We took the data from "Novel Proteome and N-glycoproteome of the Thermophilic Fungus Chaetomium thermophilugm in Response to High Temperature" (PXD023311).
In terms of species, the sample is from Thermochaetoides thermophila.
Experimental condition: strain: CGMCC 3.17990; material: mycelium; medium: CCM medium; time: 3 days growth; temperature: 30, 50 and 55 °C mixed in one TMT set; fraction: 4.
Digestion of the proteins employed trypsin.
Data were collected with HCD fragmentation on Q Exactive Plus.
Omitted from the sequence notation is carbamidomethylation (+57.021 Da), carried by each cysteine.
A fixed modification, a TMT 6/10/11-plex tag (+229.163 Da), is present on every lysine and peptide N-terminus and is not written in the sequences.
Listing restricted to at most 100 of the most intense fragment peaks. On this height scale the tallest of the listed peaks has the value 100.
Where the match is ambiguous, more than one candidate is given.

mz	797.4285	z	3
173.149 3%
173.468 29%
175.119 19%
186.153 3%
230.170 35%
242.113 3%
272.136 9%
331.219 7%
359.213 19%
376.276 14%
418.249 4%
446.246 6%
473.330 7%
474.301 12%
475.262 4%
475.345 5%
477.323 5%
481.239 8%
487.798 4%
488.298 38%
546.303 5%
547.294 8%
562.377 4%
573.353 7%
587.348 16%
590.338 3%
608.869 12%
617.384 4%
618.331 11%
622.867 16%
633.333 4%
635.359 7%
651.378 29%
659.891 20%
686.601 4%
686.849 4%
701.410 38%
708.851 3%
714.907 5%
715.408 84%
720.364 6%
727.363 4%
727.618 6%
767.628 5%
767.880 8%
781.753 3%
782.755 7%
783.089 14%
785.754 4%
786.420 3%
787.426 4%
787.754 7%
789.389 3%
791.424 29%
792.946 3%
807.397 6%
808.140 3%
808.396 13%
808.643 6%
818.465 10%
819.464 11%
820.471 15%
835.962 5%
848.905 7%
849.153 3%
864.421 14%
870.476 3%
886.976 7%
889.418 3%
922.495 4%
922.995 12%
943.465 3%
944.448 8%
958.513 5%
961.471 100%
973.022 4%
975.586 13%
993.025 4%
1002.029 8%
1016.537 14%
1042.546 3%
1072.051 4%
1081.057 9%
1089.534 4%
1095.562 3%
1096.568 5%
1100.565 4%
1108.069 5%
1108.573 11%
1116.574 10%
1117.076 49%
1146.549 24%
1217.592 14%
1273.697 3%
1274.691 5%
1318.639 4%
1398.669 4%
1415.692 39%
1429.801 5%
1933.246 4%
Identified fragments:
ion	m/z
y1	175.119
y4	475.262
y5	546.303
y6	633.333
y7	720.364
y8	807.397
y9	864.421
y10	961.471
y10^2	481.239
y11	1089.534
y12	1146.549
y13	1217.592
y14	1318.639
y15	1415.692
y16^2	886.976
y17^2	922.495
y18^2	973.022
y19^2	1016.537
b1	359.213
b2	446.246
b3	547.294
b4	618.331
b5	975.586
b5^2	488.298
b7^2	587.348
b8^2	622.867
b9^2	651.378
b10	1429.801
b10^2	715.408
b13^2	835.962
b15^2	922.995
b16^2	958.513
b17^2	1002.029
b19^2	1108.573
y2-NH3	272.136
y8-H2O	789.389
y10-H2O	943.465
y10-NH3	944.448
y15-NH3	1398.669
b14-H2O^2	870.476
b17-H2O^2	993.025
a1	331.219
a2	418.249
a4	590.338
precursor-H2O^3	791.424
internal PGS	242.113
internal STAK	617.384
whole tag	230.170
Top candidate: ESTAKPTAGQPGSSSASVNR
Posterior probability: 99%
Calculated monoisotopic mass: 2389.2603 Da
Error: +1.4 ppm
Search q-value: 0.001
Organism: Chaetomium thermophilum
Order not shown by the fragments: V18-N19